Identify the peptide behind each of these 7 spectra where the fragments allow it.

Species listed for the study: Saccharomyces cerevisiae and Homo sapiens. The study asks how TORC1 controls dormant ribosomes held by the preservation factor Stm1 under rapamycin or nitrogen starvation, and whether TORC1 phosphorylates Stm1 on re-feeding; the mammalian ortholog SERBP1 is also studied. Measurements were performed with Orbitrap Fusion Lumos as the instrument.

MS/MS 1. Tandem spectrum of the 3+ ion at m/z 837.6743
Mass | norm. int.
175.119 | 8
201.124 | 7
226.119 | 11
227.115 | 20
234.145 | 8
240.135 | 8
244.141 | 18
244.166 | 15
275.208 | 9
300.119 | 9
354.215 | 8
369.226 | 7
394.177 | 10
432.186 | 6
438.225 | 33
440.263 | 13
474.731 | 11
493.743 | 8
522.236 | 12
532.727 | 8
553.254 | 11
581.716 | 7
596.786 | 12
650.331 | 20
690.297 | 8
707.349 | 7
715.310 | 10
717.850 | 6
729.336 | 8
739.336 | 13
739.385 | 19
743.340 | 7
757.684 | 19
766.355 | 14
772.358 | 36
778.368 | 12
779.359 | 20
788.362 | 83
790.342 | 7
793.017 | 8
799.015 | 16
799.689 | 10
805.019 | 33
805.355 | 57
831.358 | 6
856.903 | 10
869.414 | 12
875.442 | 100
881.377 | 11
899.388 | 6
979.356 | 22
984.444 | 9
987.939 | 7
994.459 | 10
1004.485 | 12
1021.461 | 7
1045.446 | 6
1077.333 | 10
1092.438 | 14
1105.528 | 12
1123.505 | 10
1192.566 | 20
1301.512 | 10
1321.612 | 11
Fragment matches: 234.145 is y2 +SK; 394.177 is y3 +C[+57.0215]; 522.236 is y4 +Q; 650.331 is y5 +K; 875.442 is y7 +PQ; 438.225 is y7++; 1004.485 is y8 +E; 1105.528 is y9 +T; 1192.566 is y10 +S; 596.786 is y10++; 1321.612 is y11 +E; 717.850 is y12++ +I; 244.141 is b2 +SR; 1077.333 is b9; 493.743 is y8-H2O++; 766.355 is y13-H2O++; 227.115 is b2-NH3; 979.356 is b9-H3PO4; 1092.438 is b10-H3PO4; 805.019 is precursor-H3PO4+++; 226.119 is internal-PQ; 354.215 is internal-PQK; 729.336 is internal-PQKQC[+57.0215]S; 805.355 is precursor-H3PO4+++ isotope
Sequences that fit:
#1 SRPTS[+79.9663]EGS[+79.9663]DIESTEPQKQC[+57.0215]SK: about even
#2 SRPT[+79.9663]S[+79.9663]EGSDIESTEPQKQC[+57.0215]SK: less likely
#3 SRPT[+79.9663]SEGS[+79.9663]DIESTEPQKQC[+57.0215]SK: less likely
Too few site-determining ions to place the modification firmly.

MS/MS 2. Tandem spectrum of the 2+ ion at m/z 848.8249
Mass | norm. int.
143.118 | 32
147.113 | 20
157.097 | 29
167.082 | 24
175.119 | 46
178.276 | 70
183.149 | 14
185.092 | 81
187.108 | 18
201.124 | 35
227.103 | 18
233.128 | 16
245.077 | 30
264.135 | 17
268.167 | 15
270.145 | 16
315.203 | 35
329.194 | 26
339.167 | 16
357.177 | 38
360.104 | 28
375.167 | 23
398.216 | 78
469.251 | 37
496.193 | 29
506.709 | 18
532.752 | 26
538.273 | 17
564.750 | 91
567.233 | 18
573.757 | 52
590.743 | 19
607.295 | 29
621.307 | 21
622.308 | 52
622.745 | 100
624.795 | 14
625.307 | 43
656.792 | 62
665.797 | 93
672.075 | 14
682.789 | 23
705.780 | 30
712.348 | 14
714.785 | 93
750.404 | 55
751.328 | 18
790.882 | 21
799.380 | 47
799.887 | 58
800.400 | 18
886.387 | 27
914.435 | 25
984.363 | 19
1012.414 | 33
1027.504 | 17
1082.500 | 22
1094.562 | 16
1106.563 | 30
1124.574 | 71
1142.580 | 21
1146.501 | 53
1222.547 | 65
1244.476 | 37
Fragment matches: 175.119 is y1 +R; 496.193 is y4 +PGS[+79.9663]; 567.233 is y5 +A; 268.167 is b3 +GLP; 398.216 is y4-H3PO4; 469.251 is y5-H3PO4; 984.363 is y9-H3PO4; 1244.476 is y11-H3PO4; 622.745 is y11-H3PO4++; 714.785 is y13-H3PO4++; 712.348 is b7-NH3; 143.118 is a2; 375.167 is internal-PYN
Sequences that fit:
#1 GLPSPYNM[+15.9949]S[+79.9663]SAPGS[+79.9663]R: more likely than not
#2 GLPSPYNM[+15.9949]SS[+79.9663]APGS[+79.9663]R: less likely
Too few site-determining ions to place the modification firmly.

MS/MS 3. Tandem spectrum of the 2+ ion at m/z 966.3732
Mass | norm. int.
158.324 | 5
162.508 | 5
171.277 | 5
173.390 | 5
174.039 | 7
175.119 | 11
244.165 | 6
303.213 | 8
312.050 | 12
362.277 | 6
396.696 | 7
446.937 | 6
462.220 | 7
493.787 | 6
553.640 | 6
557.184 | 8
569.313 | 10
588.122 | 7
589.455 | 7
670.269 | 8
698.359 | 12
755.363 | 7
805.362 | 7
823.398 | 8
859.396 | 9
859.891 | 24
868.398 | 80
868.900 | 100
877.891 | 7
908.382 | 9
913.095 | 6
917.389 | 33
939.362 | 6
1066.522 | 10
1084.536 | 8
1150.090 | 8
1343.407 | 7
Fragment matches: nothing assigned
Sequences that fit: unknown

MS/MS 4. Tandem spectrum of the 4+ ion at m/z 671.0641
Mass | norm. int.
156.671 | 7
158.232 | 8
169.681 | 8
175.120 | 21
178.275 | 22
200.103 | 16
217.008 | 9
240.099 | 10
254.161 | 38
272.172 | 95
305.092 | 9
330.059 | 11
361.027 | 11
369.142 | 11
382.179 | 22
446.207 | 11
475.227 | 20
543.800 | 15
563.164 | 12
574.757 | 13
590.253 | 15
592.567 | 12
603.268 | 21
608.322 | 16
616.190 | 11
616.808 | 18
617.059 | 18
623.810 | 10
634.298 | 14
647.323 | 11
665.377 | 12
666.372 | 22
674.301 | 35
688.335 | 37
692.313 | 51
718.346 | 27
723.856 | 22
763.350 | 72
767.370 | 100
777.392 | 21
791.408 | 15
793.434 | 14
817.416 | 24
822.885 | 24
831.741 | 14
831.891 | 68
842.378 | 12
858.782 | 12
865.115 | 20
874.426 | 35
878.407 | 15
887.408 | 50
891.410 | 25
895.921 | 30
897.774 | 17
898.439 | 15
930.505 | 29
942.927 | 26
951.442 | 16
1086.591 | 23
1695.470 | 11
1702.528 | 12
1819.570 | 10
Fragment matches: 175.120 is y1 +R; 475.227 is y4 +QGD; 590.253 is y5 +D; 718.346 is y6 +K; 817.416 is y7 +V; 930.505 is y8 +L; 1086.591 is y10 +GV; 543.800 is y10++; 608.322 is y11++ +E; 688.335 is y12++ +C[+57.0215]; 723.856 is y13++ +A; 767.370 is y14++ +S; 831.891 is y15++ +E; 895.921 is y16++ +Q; 842.378 is y23+++; 254.161 is b2 +RP; 692.313 is b6; 763.350 is b7 +A; 382.179 is b7++; 891.410 is b8 +Q; 446.207 is b8++; 574.757 is b10++ +QE; 822.885 is y15-H2O++; 887.408 is y16-NH3++; 951.442 is y17-NH3++; 603.268 is b5-H2O; 674.301 is b6-H2O; 665.377 is b7-H3PO4; 793.434 is b8-H3PO4; 200.103 is internal-AQ
Sequences that fit:
#1 RPS[+79.9663]VTAAQQESAC[+57.0215]EGVLVKDQGDR: almost certain
Order not shown by the fragments: S3-A6, G15-V16, Q21-D23

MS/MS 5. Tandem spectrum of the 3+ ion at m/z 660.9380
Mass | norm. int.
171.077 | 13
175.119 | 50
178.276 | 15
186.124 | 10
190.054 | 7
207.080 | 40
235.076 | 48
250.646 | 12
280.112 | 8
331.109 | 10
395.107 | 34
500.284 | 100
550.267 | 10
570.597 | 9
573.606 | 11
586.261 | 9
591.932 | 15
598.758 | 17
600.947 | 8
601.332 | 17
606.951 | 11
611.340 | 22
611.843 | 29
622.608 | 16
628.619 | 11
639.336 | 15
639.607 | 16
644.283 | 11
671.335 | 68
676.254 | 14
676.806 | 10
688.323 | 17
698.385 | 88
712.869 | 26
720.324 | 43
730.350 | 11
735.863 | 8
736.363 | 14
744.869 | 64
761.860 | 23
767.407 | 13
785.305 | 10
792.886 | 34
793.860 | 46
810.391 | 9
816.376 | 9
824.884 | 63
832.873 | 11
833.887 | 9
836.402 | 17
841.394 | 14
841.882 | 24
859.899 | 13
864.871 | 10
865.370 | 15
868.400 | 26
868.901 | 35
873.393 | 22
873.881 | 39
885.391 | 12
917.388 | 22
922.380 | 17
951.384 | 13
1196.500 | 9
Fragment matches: 175.119 is y1 +R; 500.284 is y4 +PLD; 250.646 is y4++; 601.332 is y5 +T; 698.385 is y6 +P; 1196.500 is y10; 598.758 is y10++; 676.806 is y11++ +R; 720.324 is y12++ +S; 793.860 is y13++ +F; 873.881 is y14++ +C[+57.0215]; 917.388 is y15++ +S; 235.076 is b2 +M[+15.9949]S; 395.107 is b3 +C[+57.0215]; 785.305 is b6 +FSR; 767.407 is y7-H3PO4; 671.335 is y12-H3PO4++; 688.323 is y12-CH4SO++; 744.869 is y13-H3PO4++; 761.860 is y13-CH4SO++; 824.884 is y14-H3PO4++; 841.882 is y14-CH4SO++; 864.871 is y14-H2O++; 868.400 is y15-H3PO4++; 885.391 is y15-CH4SO++; 171.077 is b2-CH4SO; 331.109 is b3-CH4SO; 951.384 is b8-H2O; 207.080 is a2; 639.607 is precursor-CH4SO+++; 865.370 is y14-H2O++ isotope; 868.901 is y15-H3PO4++ isotope
Sequences that fit:
#1 M[+15.9949]SC[+57.0215]FSRPSM[+15.9949]S[+79.9663]PTPLDR: almost certain
Order not shown by the fragments: P7-S10, P13-D15

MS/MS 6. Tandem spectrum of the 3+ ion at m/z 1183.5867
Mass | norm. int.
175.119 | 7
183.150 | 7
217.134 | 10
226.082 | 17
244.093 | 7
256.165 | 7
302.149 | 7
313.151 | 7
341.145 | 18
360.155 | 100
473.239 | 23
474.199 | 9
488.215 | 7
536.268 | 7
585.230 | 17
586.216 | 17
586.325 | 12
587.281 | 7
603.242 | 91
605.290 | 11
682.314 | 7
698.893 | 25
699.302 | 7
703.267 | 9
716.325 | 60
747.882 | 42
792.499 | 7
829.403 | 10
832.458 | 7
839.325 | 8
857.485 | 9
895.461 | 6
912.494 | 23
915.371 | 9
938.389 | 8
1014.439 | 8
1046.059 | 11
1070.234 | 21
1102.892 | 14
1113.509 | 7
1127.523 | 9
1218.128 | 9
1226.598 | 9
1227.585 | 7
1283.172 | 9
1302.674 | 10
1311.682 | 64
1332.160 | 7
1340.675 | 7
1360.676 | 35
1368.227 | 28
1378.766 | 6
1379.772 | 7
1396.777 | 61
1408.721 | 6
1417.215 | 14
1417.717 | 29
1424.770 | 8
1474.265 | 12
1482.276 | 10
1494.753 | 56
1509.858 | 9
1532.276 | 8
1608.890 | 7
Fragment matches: nothing assigned
Sequences that fit: none found

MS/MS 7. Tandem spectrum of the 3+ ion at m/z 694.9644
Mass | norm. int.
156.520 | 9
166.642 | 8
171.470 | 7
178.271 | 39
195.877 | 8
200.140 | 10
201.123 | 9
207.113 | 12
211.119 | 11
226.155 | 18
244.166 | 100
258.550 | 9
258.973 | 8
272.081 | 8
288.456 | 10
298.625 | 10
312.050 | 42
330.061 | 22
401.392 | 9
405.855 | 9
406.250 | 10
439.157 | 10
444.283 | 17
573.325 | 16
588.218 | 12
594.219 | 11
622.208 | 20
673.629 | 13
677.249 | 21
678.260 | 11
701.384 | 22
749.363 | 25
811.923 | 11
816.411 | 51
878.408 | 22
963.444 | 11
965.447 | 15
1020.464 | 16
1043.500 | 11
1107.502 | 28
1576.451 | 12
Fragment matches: 244.166 is y2 +PK; 444.283 is y4 +SL; 573.325 is y5 +E; 701.384 is y6 +Q; 816.411 is y7 +D; 963.444 is y8 +M[+15.9949]; 1020.464 is y9 +G; 1107.502 is y10 +S; 200.140 is b2 +AK; 226.155 is y2-H2O; 1043.500 is y10-CH4SO; 749.363 is b7-H3PO4; 878.408 is b8-H3PO4; 965.447 is b9-H3PO4; 673.629 is precursor-CH4SO+++; 201.123 is internal-SL
Sequences that fit:
#1 AKTMTS[+79.9663]FESGM[+15.9949]DQESLPK: about even
#2 AKTMT[+79.9663]SFESGM[+15.9949]DQESLPK: less likely
#3 AKT[+79.9663]MTSFESGM[+15.9949]DQESLPK: less likely
Too few site-determining ions to place the modification firmly.